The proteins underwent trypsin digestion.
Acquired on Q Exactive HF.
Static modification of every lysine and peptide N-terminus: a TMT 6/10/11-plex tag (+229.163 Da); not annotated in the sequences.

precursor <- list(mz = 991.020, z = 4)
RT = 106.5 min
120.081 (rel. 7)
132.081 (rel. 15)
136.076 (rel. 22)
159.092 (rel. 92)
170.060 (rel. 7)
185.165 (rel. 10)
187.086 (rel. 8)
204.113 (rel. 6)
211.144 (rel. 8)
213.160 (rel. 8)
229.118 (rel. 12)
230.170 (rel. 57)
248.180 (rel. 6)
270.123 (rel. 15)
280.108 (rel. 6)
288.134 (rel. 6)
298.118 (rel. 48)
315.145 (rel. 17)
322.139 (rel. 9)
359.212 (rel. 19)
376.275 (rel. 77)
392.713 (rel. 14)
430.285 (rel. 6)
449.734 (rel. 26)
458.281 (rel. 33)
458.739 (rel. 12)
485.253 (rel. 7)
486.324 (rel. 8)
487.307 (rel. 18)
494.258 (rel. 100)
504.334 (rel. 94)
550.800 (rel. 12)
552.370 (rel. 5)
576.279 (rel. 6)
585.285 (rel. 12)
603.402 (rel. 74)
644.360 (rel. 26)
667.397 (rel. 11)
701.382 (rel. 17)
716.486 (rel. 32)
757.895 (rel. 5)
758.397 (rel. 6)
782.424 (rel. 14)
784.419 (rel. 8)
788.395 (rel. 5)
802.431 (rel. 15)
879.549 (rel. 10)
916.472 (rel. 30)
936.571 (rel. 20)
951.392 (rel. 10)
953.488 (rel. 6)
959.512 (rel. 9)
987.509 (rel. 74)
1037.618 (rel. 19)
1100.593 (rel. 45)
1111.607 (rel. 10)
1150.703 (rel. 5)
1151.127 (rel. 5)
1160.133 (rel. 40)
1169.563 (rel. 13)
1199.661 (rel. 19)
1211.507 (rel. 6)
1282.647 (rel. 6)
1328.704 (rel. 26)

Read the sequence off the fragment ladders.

The precursor at m/z 991.020, charge 4+, has a neutral mass of 3960.051 Da.

y series, C-terminal end first, starting from the mass of water plus a proton (19.018):
y1 376.275: +357.257 = K(+229.16)
y2 504.334: +128.059 = Q
y3 603.402: +99.068 = V
y4 716.486: +113.084 = L/I
y5 879.549: +163.063 = Y
y6 936.571: +57.022 = G
y7 1037.618: +101.047 = T
y8 1150.703: +113.085 = L/I
Last y -> MH+ (whole peptide): 2810.36 = residues not identified by this step

Series: b; read from: N-terminus; start: a proton (1.007):
b1 359.212: +358.205 = E with the terminal +229.16
b2 458.281: +99.069 = V
b3 644.360: +186.079 = W
b4 701.382: +57.022 = G
b5 802.431: +101.049 = T
b6 916.472: +114.041 = N
b7 987.509: +71.037 = A
b8 1100.593: +113.084 = L/I
b9 1199.661: +99.068 = V
b10 1328.704: +129.043 = E

Joining the ladders at b 1328.704 and y 1150.703: 1482.66 = residues not identified by this step

Reading, N- to C-terminus: EVWGTNALVE[gap 1482.66]LTGYLVQK (unresolved stretches are given as masses). Leu and Ile weigh the same, so both are written L.

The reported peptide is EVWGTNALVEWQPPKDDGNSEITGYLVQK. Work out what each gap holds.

The gap of 1482.66 is WQPPK(tmt)DDGNSE, calculated 1482.694.
Calculated mass 3960.088 Da; observed 3960.051 Da.

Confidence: 0.99
Fragment matches: 136.076 Y immonium, 159.092 W immonium, 185.165 LV-28 internal, 213.160 LV internal, 229.118 VE internal, 230.170 tag ion, 315.145 WQ internal, 322.139 TGY internal, 359.212 b1, 376.275 y1, 430.285 a2, 458.281 b2, 486.324 y2-18, 487.307 y2-17, 504.334 y2, 552.370 PPK internal, 603.402 y3, 644.360 b3, 667.397 PPKD internal, 701.382 b4, 716.486 y4, 782.424 PPKDD internal, 784.419 b5-18, 802.431 b5, 879.549 y5, 916.472 b6, 936.571 y6, 959.512 a7, 987.509 b7, 1037.618 y7, 1100.593 b8, 1111.607 y16^2, 1150.703 y8, 1151.127 y17-18^2, 1160.133 y17^2, 1199.661 b9, 1328.704 b10